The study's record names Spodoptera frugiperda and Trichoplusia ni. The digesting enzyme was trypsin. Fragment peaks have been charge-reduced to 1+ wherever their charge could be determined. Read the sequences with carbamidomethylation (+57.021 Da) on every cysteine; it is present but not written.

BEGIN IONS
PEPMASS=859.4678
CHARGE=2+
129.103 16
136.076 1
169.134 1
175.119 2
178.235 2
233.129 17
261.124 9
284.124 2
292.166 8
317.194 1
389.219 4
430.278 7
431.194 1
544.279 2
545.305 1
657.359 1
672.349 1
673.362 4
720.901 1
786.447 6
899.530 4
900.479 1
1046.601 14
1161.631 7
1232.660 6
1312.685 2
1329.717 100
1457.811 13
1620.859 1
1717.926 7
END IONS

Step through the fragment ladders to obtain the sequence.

The precursor, m/z 859.4678 with charge state 2+, has neutral mass 1716.921 Da.

y series from the C-terminal end, starting value H2O + H+ (19.018):
y1 175.119: +156.101 = R
y3 317.194: +142.075 = maybe A + A
y4 430.278: +113.084 = L/I
y5 545.305: +115.027 = D
y6 673.362: +128.057 = Q
y7 786.447: +113.085 = L/I
y8 899.530: +113.083 = L/I
y9 1046.601: +147.071 = F
y10 1161.631: +115.030 = D
y11 1232.660: +71.029 = A
y12 1329.717: +97.057 = P
y13 1457.811: +128.094 = K
Step from the final y ion to the whole peptide (MH+): 260.12 = a gap, perhaps L/I + M(+15.99), or P + Y

From the N-terminus, the b series, with one proton (1.007) as its origin:
b2 261.124: +260.117 = a gap, perhaps L/I + M(+15.99), or P + Y
b3 389.219: +128.095 = K

The steps fix [gap 260.117]KPADFLLQDL[gap 142.075]R, where a mass stands for residues that they leave open. I and L are not distinguished.

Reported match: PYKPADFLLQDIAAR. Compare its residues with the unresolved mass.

The gap of 260.117 is PY, calculated 260.116.
The gap of 142.075 is AA, calculated 142.074.
Peptide mass: 1716.920 Da (calculated).

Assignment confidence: 99%
What each peak is: 136.076 is imm. Y; 175.119 is y1; 233.129 is a2; 261.124 is b2; 284.124 is int(PAD); 292.166 is int(YK); 317.194 is y3; 389.219 is b3; 430.278 is y4; 431.194 is int(PADF); 544.279 is int(PADFL); 545.305 is y5; 657.359 is int(PADFLL); 673.362 is y6; 720.901 is y13-NH3++; 786.447 is y7; 899.530 is y8; 1046.601 is y9; 1161.631 is y10; 1232.660 is y11; 1312.685 is y12-NH3; 1329.717 is y12; 1457.811 is y13; 1717.926 is parent